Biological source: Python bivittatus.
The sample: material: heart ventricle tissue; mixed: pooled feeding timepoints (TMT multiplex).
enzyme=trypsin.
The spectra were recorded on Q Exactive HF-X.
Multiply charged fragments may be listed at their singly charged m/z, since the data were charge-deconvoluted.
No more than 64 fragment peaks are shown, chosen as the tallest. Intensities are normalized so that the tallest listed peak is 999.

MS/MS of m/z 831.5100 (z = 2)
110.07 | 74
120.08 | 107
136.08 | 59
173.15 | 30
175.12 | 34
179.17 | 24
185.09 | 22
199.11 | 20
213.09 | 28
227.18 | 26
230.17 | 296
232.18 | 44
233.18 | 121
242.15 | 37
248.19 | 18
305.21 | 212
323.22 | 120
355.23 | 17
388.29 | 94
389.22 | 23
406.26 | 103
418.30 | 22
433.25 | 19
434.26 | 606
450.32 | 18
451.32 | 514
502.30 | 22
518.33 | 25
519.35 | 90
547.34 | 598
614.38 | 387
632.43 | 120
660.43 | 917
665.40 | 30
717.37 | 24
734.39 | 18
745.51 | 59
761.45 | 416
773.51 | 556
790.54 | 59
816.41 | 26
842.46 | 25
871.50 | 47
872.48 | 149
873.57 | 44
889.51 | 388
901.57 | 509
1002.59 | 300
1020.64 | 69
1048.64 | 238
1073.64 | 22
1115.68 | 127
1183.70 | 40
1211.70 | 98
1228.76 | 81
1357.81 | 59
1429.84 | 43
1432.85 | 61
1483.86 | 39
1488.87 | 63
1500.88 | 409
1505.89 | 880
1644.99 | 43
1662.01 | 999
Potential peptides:
1) (+304.21)-ELLIQFYK(+304.21): 99%
Modified residues: a TMTpro tag on the N-terminus and a TMTpro tag on K8
Calculated mass: 1661.0049 Da
Error: +0.3 ppm
Order not shown by the fragments: none
Identified fragments: 451.32 = y1, 614.38 = y2, 761.45 = y3, 889.51 = y4, 1002.59 = y5, 1115.68 = y6, 1228.76 = y7, 434.26 = b1, 547.34 = b2, 660.43 = b3, 773.51 = b4, 901.57 = b5, 1048.64 = b6, 1211.70 = b7, 871.50 = y4-18, 872.48 = y4-17, 406.26 = a1, 519.35 = a2, 632.43 = a3, 745.51 = a4, 873.57 = a5, 1020.64 = a6, 1183.70 = a7, 1662.01 = precursor, 227.18 = internal LL, 242.15 = internal IQ, 355.23 = internal LIQ, 389.22 = internal IQF, 502.30 = internal LIQF, 120.08 = imm F, 136.08 = imm Y, 305.21 = tag ion